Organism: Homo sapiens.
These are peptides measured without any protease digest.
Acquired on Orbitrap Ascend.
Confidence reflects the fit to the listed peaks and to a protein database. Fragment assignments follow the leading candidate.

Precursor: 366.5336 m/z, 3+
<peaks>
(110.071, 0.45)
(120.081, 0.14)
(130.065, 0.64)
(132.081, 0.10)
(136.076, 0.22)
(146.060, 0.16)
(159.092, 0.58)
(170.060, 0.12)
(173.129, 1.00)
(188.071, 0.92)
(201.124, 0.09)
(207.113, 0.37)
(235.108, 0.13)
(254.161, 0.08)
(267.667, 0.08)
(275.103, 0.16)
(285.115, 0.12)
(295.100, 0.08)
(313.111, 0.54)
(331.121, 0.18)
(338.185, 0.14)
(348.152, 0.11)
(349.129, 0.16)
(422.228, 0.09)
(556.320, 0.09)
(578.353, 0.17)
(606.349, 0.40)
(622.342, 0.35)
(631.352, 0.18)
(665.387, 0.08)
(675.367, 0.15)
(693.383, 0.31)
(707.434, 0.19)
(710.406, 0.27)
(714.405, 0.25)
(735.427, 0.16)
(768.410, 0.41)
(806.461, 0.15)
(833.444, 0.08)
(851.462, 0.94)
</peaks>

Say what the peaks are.
- 110.071: immonium H
- 159.092: immonium W
- 173.129: a2
- 201.124: b2
- 338.185: b3
- 422.228: internal HQR
- 622.342: b5
- 707.434: a6
- 735.427: b6
- 806.461: b7

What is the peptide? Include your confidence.
1) TVHQRIASW	0.98

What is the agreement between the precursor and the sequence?
+1.1 ppm, based on a calculated m/z of 366.5332.